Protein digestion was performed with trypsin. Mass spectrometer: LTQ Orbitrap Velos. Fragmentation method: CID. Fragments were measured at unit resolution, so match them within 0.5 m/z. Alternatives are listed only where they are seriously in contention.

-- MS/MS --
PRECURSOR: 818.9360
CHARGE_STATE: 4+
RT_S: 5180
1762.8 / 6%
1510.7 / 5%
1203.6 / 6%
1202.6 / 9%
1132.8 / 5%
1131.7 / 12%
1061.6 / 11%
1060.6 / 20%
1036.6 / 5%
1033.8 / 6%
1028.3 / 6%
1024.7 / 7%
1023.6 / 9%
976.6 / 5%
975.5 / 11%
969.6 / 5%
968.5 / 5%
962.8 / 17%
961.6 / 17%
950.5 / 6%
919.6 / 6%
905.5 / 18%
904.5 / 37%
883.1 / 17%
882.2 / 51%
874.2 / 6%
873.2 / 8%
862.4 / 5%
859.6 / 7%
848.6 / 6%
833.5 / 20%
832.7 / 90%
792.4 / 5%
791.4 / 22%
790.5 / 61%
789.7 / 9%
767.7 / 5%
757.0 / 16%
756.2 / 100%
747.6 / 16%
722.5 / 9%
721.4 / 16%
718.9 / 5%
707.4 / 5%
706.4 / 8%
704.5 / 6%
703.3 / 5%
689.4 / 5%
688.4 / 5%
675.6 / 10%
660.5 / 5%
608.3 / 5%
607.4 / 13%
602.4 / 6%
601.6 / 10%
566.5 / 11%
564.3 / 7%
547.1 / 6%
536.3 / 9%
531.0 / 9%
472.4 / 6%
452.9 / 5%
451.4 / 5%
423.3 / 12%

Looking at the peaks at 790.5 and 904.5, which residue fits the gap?
Spacing 114.0 -> asparagine (N), residue mass 114.0.

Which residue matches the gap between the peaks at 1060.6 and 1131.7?
The match is alanine (A): gap 71.1, residue mass 71.0.

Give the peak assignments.
564.3: y4
790.5: y6
904.5: y7
452.9: y7 2+
975.5: y8
1510.7: y13
756.2: y13 2+
962.8: y17 2+
848.6: b5
961.6: b6
1060.6: b7
531.0: b7 2+
1131.7: b8
566.5: b8 2+
1202.6: b9
675.6: b10 2+
832.7: b13 2+
882.2: b14 2+
873.2: b14-H2O 2+
747.6: b4 or y13-NH3 2+
791.4: y6 isotope
905.5: y7 isotope
976.6: y8 isotope
1061.6: b7 isotope
1132.8: b8 isotope
1203.6: b9 isotope

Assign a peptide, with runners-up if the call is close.
(itraq8)-EAIETIVAAM(ox)SNLVPPVELANPENQFR
How sure: near certain, 99%

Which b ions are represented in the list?
b5, b6, b7, b8, b9, b10, b13 and b14.

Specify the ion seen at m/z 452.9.
m/z 452.9 represents y7 2+, namely the last 7 residues (NPENQFR), charge 2+.

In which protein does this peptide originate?
Guanine nucleotide-binding protein G(s) subunit alpha isoforms XLas (Gnas, Q63803, Rattus norvegicus), residues 851 to 877 (other genes whose proteins hold it: 2).